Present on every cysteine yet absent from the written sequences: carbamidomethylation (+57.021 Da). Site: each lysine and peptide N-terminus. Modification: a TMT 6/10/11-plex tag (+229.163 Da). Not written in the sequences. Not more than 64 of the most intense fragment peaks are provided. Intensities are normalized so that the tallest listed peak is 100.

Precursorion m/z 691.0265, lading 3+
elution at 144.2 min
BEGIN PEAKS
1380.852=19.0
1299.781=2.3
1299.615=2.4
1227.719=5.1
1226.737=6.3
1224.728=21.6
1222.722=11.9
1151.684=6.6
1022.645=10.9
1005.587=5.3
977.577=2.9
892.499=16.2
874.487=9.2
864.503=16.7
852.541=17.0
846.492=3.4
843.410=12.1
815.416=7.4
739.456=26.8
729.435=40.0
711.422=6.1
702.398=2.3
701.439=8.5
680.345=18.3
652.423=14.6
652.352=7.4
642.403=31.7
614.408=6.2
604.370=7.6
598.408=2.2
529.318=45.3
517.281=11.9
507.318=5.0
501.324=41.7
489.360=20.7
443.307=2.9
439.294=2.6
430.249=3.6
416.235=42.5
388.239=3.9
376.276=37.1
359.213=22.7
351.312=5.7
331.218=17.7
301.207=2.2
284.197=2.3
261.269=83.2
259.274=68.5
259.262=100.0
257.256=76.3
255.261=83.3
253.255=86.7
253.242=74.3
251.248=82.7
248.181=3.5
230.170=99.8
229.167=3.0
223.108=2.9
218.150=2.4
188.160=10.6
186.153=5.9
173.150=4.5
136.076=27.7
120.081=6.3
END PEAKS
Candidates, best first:
1. AESYYVYFNTPMK (prob. 0.90)
Molecular formula: C92[13C]8H145N17[15N]2O26S
Monoisotopic mass: 2070.0538 Da
Precursor mass error: +1.9 ppm
Share of listed intensity explained: 17%
Backbone bonds with an ion: 8 of 12
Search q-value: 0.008
Interpreted peaks: imm(F) = 120.081, imm(Y) = 136.076, cleaved tag = 230.170, b1 = 301.207, y1 = 376.276, b2 = 430.249, y2 = 507.318, b3 = 517.281, y3 = 604.370, a4 = 652.352, b4 = 680.345, a5 = 815.416, b5 = 843.410

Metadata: The material is from Mytilus galloprovincialis. Conditions of this sample: material: oocytes; multiplexed conditions: seawater control, DMSO 1.5 M, ethylene glycol 1.5 M, each cryoprotectant with flash freezing or monitored slow freezing; fraction: 6. The digestion used trypsin. Run on LTQ Orbitrap Elite.